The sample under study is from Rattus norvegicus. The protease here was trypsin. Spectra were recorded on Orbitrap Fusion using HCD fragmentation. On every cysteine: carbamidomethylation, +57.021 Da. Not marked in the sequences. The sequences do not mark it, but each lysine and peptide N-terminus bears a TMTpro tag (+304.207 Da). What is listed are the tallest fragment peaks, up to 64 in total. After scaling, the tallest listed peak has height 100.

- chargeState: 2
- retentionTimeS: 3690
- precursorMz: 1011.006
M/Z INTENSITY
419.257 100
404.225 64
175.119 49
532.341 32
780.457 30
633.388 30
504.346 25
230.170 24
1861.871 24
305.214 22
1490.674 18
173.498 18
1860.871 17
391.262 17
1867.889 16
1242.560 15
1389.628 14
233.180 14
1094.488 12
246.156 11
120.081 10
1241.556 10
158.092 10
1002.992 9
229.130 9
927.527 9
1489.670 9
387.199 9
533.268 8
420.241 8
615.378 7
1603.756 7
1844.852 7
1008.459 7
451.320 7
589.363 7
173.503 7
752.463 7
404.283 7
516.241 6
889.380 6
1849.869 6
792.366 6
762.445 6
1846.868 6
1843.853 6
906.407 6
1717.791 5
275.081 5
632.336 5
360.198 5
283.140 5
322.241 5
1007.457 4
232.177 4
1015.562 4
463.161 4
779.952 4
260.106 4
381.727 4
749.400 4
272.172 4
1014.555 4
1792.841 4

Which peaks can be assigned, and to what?
175.119 is y1; 246.156 is y2; 404.225 is y4; 533.268 is y5; 632.336 is y6; 792.366 is y7; 906.407 is y8; 1007.457 is y9; 1094.488 is y10; 1241.556 is y11; 1489.670 is y13; 419.257 is b1; 532.341 is b2; 633.388 is b3; 780.457 is b4; 927.527 is b5; 1014.555 is b6; 158.092 is y1-NH3; 229.130 is y2-NH3; 387.199 is y4-NH3; 516.241 is y5-NH3; 889.380 is y8-NH3; 615.378 is b3-H2O; 762.445 is b4-H2O; 391.262 is a1; 504.346 is a2; 752.463 is a4; 260.106 is int. CV; 275.081 is int. NC; 463.161 is int. STNC; 120.081 is immonium F; 305.214 is whole tag; 1015.562 is b6 isotope

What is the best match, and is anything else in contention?
NITFFSTNCVEGTAR, 99%